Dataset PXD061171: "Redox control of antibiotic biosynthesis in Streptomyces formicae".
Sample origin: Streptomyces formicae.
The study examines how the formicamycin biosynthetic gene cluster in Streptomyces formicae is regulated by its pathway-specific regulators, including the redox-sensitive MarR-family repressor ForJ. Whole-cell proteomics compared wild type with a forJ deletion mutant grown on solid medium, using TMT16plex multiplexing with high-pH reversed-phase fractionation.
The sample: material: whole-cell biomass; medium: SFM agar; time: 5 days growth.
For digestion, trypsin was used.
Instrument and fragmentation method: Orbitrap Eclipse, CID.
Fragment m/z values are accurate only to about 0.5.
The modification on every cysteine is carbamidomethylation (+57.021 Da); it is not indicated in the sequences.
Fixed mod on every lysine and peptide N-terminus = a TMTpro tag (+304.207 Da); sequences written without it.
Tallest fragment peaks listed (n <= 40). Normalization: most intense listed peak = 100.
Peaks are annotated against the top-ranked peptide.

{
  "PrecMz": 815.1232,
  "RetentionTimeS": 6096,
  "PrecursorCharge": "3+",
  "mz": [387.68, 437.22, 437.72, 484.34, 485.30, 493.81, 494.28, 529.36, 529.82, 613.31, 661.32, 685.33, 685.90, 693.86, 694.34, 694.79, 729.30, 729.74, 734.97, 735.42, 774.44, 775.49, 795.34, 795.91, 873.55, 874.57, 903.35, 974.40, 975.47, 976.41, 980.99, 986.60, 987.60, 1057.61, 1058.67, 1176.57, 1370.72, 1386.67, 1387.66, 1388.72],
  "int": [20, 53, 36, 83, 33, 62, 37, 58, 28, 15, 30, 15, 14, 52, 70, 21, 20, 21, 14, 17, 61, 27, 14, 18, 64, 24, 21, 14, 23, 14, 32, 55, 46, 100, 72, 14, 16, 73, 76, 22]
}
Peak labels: 484.34 -> y4+; 613.31 -> y5+; 975.47 -> y8+; 1176.57 -> y10+; 1386.67 -> y12+; 694.34 -> y12++; 729.74 -> y13++; 661.32 -> b4+; 774.44 -> b5+; 387.68 -> b5++; 873.55 -> b6+; 986.60 -> b7+; 1057.61 -> b8+; 735.42 -> b12++; 980.99 -> b16++; 685.33 -> y12-NH3++ or y12-H2O++; 485.30 -> y4+ M+1; 775.49 -> b5+ M+1; 874.57 -> b6+ M+1; 976.41 -> y8+ M+1; 1058.67 -> b8+ M+1; 1387.66 -> y12+ M+1
Likeliest peptide: GADLLVIAPLNSDGW(+3.99)EPVLR
Chance of being right: 85%
Next best: none found
Formula: C104[13C]7H180N26[15N]2O33
Error: +1.4 ppm
Backbone bonds with an ion: 9 of 19
Taxon: Streptomyces formicae
Observed mass: 2442.348 Da